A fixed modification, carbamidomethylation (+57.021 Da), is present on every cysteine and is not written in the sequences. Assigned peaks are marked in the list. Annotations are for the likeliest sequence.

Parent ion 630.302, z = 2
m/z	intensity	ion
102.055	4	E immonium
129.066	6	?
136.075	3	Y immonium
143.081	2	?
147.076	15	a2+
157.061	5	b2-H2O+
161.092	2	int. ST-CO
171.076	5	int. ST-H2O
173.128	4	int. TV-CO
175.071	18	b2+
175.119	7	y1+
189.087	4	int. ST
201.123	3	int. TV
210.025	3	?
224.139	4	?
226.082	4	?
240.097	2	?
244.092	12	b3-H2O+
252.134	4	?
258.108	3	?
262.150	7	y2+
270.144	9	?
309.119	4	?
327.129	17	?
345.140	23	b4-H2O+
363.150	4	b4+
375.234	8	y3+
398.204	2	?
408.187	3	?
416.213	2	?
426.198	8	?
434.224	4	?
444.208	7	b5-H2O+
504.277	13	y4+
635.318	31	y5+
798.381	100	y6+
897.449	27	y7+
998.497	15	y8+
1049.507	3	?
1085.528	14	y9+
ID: SSSTVYMELSR (confidence 99%)
Monoisotopic mass: 1258.5864 Da
Bonds covered: 9 of 10
Measured neutral mass: 1258.589 Da

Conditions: The study covers Homo sapiens and Mus musculus. Enzymatic digestion was performed using trypsin. The spectra were recorded on Q Exactive.